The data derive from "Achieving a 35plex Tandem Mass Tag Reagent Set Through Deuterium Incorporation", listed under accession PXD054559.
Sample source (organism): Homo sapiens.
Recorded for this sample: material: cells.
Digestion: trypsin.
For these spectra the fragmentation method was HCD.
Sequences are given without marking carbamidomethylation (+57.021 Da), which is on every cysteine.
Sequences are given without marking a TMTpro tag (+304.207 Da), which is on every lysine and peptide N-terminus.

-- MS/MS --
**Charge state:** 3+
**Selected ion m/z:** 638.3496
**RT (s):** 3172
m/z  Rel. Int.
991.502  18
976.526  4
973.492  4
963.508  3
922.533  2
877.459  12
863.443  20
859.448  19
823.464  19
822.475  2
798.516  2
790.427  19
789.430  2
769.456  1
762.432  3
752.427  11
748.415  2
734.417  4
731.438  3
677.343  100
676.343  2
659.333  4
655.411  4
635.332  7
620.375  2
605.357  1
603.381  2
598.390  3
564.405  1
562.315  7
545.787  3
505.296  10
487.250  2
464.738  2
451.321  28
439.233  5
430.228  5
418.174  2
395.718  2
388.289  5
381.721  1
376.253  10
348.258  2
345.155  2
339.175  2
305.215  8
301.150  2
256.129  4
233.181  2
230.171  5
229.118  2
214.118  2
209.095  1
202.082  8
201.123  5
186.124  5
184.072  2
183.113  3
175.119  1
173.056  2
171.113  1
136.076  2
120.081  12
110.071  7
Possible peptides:
#1 AEGDISNVAN(-nh3)GFK 0.70
Neutral mass: 1912.027 Da
Peak annotations:
451.321 y1 +K
598.390 y2 +F
655.411 y3 +G
752.427 y4 +N(-nh3)
823.464 y5 +A
922.533 y6 +V
376.253 b1 +A
505.296 b2 +E
562.315 b3 +G
677.343 b4 +D
790.427 b5 +I
877.459 b6 +S
991.502 b7 +N
734.417 y4-H2O
659.333 b4-H2O
859.448 b6-H2O
973.492 b7-H2O
348.258 a1
762.432 a5
963.508 a7
171.113 internal VA
173.056 internal GD
183.113 internal IS-H2O
184.072 internal SN-H2O
186.124 internal NV-CO
201.123 internal IS
202.082 internal SN
214.118 internal NV
229.118 internal DI
301.150 internal SNV
120.081 immonium F
305.215 cleaved tag